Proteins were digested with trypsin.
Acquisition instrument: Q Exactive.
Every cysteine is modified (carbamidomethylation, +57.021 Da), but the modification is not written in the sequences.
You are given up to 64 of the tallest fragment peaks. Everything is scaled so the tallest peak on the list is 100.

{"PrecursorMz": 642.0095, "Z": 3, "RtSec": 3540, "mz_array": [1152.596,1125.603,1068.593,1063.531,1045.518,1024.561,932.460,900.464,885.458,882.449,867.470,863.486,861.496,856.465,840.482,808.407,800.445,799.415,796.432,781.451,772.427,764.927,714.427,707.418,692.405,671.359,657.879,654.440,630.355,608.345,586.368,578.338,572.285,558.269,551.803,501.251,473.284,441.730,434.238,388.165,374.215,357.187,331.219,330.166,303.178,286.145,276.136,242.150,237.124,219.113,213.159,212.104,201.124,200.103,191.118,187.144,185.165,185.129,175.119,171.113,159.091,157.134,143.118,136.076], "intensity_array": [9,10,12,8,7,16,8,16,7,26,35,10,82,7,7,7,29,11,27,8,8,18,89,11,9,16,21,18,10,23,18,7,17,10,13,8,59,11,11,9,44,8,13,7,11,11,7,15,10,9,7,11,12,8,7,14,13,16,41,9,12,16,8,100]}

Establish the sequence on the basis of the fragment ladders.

With m/z 642.0095 and charge 3+, the precursor has a neutral mass of 1923.007 Da.

We read the y series from the C-terminus, starting from water plus a proton (19.018):
y1 175.119: +156.101 = R
y2 303.178: +128.059 = Q
y3 374.215: +71.037 = A
y4 473.284: +99.069 = V
y5 586.368: +113.084 = L/I
y 714.427: +128.059 = a gap, perhaps Q, or A + G
y 861.496: +147.069 = F
y 1024.561: +163.065 = Y
y 1125.603: +101.042 = T
End of the y ladder to MH+: 798.41 = a gap (residues unknown)

The b ladder begins at 1.007 (a proton) and is read from the N-terminus:
b2 185.129: +184.122 = a gap, perhaps A + L/I
b3 242.150: +57.021 = G
b5 501.251: +259.101 = a gap, perhaps C(+57.02) + V, or M + Q
b6 572.285: +71.034 = A
b7 671.359: +99.074 = V
b8 799.415: +128.056 = Q
b9 900.464: +101.049 = T
b10 1063.531: +163.067 = Y

These singly charged ions give only part of the sequence: [184.122]G[259.101]AVQTYF[128.059]LVAQR. I and L are not distinguished.

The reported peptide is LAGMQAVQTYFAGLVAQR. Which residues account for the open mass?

LA weighs 184.121, for the gap of 184.122.
MQ weighs 259.099, for the gap of 259.101.
AG weighs 128.059, for the gap of 128.059.
Whole peptide: calculated 1923.004 Da, measured 1923.007.

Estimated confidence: high
Ion assignments:
imm(Y): 136.076
int(AV-CO): 143.118
a_2: 157.134
int(AV): 171.113
y_1: 175.119
b_2: 185.129
int(LV-CO): 185.165
int(FA-CO): 191.118
int(QA): 200.103
int(LV): 213.159
int(FA): 219.113
b_3: 242.150
int(FAG): 276.136
y_2: 303.178
y_3-NH3: 357.187
y_3: 374.215
int(AGMQ): 388.165
y_4: 473.284
b_5: 501.251
b_6: 572.285
y_5: 586.368
b_7: 671.359
y_7: 714.427
b_8: 799.415
y_8: 861.496
b_9-H2O: 882.449
b_9: 900.464
y_9: 1024.561
b_10-H2O: 1045.518
b_10: 1063.531
y_10: 1125.603